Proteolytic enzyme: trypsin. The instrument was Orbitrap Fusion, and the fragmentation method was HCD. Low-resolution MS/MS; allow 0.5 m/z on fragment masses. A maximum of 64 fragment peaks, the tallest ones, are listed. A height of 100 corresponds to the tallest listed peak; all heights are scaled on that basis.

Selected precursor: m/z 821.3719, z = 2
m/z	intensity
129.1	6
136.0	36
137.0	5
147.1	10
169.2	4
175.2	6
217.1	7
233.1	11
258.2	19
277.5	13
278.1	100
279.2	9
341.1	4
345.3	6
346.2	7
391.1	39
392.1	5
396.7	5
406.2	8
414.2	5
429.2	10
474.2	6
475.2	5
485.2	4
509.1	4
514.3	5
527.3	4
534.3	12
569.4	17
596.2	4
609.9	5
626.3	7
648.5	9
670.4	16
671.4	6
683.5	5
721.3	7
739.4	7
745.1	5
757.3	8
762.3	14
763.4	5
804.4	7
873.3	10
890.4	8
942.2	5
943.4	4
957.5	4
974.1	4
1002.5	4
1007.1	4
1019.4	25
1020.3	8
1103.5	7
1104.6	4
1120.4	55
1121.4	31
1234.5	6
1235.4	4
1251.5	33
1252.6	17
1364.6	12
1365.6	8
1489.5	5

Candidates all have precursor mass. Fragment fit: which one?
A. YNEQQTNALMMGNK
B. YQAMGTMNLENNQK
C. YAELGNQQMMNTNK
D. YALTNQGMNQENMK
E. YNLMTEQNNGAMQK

E, YNLMTEQNNGAMQK.

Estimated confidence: 99%
Marked peaks: 278.1 [b2]; 1120.4 [y10]; 391.1 [b3]; 1251.5 [y11]; 1121.4 [y10 13C]; 1019.4 [y9]; 258.2 [y2-17]; 1252.6 [y11 13C]; 762.3 [y7]; 534.3 [y5]; 1364.6 [y12]; 873.3 [y8-17]; 147.1 [y1]; 648.5 [y6]; 890.4 [y8]; 406.2 [y3]; 1020.3 [y9 13C]; 1365.6 [y12 13C]; 626.3 [y11(2+)]; 1103.5 [y10-17]; 1234.5 [y11-17]; 129.1 [y1-18]; 763.4 [y7 13C]; 392.1 [b3 13C]; 1104.6 [y10-17 13C]; 1235.4 [y11-17 13C]